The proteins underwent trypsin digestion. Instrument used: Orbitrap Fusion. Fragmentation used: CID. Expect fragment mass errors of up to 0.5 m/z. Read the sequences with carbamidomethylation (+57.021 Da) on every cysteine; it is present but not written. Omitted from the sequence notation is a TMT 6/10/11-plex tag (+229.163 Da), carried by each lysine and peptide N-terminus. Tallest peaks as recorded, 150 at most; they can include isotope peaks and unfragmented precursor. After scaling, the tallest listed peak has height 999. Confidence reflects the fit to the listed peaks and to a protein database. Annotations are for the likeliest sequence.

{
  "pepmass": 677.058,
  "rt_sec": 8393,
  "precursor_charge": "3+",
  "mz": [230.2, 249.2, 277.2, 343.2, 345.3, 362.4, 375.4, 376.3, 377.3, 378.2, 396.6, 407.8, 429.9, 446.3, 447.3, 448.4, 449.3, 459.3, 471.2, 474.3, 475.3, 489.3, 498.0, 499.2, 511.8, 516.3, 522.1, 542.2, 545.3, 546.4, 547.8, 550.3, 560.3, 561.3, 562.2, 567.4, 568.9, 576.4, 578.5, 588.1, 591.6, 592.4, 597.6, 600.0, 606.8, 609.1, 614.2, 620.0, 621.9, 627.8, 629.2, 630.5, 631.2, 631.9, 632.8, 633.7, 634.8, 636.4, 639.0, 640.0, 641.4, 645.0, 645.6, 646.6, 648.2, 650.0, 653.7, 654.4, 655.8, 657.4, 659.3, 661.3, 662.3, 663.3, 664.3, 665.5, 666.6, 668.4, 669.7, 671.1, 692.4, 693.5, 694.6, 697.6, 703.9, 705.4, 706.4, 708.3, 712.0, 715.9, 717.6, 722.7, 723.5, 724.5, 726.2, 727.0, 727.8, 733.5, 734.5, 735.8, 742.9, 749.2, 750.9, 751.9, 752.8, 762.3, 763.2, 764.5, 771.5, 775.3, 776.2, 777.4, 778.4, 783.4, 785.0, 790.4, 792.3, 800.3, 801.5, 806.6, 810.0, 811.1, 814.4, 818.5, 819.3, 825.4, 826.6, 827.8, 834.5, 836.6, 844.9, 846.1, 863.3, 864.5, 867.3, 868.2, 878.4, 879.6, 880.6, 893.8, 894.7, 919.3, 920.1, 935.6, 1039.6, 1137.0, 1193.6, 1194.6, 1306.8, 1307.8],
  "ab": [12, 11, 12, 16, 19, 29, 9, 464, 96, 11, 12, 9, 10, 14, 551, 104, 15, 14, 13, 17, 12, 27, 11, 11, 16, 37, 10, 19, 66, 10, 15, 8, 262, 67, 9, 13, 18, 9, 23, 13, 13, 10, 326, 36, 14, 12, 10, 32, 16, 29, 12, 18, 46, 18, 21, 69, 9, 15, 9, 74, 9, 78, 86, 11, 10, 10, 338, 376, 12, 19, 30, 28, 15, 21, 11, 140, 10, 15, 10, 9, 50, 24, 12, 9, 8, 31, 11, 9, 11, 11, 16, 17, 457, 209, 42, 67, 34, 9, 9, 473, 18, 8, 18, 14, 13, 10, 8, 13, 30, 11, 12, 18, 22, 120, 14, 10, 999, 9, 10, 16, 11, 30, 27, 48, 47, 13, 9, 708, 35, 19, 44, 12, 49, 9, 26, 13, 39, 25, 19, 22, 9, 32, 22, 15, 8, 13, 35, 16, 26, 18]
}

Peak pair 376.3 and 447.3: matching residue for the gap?
The distance between the peaks is 71.0, which fits the residue mass of alanine (A), 71.0.

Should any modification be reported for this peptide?
No, nothing to report.

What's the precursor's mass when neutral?
(m/z − 1.00728) × 3 = 2028.152 Da.

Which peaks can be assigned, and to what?
  376.3 y(1) +K
  447.3 y(2) +A
  723.5 y(4) +YL
  362.4 y(4)++
  620.0 y(10)++
  778.4 y(13)++ +AFV
  545.3 b(3) +MLA
  692.4 b(4) +F
  878.4 b(6) +VS
  1193.6 b(10)
  597.6 b(10)++
  1306.8 b(11) +I
  653.7 b(11)++
  735.8 b(12)++ +Y
  792.3 b(13)++ +L
  827.8 b(14)++ +A
  705.4 y(4)-H2O
  645.0 b(11)-H2O++
  560.3 y(3) or b(9)-H2O++
  783.4 b(13)-H2O++ or b(13)-NH3++
  377.3 y(1) M+1
  448.4 y(2) M+1
  546.4 b(3) M+1
  693.5 b(4) M+1
  706.4 y(4)-H2O M+1
  724.5 y(4) M+1
  879.6 b(6) M+1
  1194.6 b(10) M+1
  1307.8 b(11) M+1

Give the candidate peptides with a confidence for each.
MLAFVSGSNGIYLAK [99%]

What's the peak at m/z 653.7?
The peak at m/z 653.7 is assigned to b(11)++, which represents the first 11 residues (MLAFVSGSNGI), charge 2+.

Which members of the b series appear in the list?
b3, b4, b6, b10, b11, b12, b13 and b14.

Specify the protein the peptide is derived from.
WD-40 repeat protein (PAPYR_7682, A0ABQ8UCF2), residues 91 to 105.